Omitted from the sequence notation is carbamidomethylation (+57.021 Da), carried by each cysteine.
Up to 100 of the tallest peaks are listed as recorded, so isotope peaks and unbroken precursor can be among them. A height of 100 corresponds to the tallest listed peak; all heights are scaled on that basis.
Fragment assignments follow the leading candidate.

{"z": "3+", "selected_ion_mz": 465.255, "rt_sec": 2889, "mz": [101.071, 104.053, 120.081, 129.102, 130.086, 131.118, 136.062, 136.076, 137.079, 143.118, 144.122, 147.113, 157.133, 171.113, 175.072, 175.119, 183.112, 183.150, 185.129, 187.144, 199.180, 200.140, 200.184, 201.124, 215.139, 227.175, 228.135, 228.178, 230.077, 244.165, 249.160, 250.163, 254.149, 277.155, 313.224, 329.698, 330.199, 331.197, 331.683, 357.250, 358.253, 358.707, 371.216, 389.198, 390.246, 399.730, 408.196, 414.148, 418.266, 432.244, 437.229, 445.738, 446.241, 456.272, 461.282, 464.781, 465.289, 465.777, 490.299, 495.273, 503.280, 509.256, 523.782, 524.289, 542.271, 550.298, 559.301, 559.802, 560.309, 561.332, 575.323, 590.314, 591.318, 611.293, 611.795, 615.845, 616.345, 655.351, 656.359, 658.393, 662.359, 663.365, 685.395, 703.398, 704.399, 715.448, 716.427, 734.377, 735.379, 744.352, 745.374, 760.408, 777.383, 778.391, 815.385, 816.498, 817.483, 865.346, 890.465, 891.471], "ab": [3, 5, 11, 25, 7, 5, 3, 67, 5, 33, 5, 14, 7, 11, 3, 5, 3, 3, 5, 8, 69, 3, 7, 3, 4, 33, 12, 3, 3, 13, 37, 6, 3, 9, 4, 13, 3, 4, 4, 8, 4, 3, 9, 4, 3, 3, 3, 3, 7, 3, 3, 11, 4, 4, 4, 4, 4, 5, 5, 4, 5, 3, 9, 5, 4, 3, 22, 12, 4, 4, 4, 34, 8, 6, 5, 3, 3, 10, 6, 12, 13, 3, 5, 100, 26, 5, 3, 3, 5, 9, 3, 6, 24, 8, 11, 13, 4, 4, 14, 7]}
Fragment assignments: 129.102 y(1)-H2O; 130.086 y(1)-NH3; 136.076 imm. Y; 137.079 imm. Y 13C; 147.113 y(1); 228.135 int. AGV; 249.160 a(2); 250.163 a(2) 13C; 277.155 b(2); 331.683 y(6)²⁺; 389.198 y(7)²⁺; 390.246 y(3); 437.229 y(8)-NH3²⁺; 445.738 y(8)²⁺; 446.241 y(8)²⁺ 13C; 461.282 y(4); 495.273 y(9)²⁺; 523.782 y(10)²⁺; 550.298 y(11)-H2O²⁺; 559.301 y(11)²⁺; 559.802 y(11)²⁺ 13C; 560.309 y(11)²⁺ 13C2; 575.323 y(5); 615.845 y(12)²⁺; 616.345 y(12)²⁺ 13C; 662.359 y(6); 663.365 y(6) 13C; 777.383 y(7); 778.391 y(7) 13C; 890.465 y(8); 891.471 y(8) 13C
Assignment: YLAGVLDSNASRK [90%]
Modifications: none | Molecular formula: C60H100N18O20 | Monoisotopic mass: 1392.7361 Da | Matched intensity: 35% | Bonds covered: 11 of 12 | Observed mass: 1392.743 Da | Order not fixed by the main ion series: S11-R12
Probably mixed in: IIISATSPK/2 at m/z 465.29, with 227.175 b(2); 244.165 y(2); 331.197 y(3); 432.244 y(4); 503.280 y(5); 590.314 y(6); 703.398 y(7)

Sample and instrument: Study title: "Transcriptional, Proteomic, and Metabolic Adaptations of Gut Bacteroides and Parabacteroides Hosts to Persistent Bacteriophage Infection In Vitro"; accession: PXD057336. Digestion of the proteins employed trypsin. The measurements used Orbitrap Exploris 480 as the mass spectrometer and HCD for fragmentation.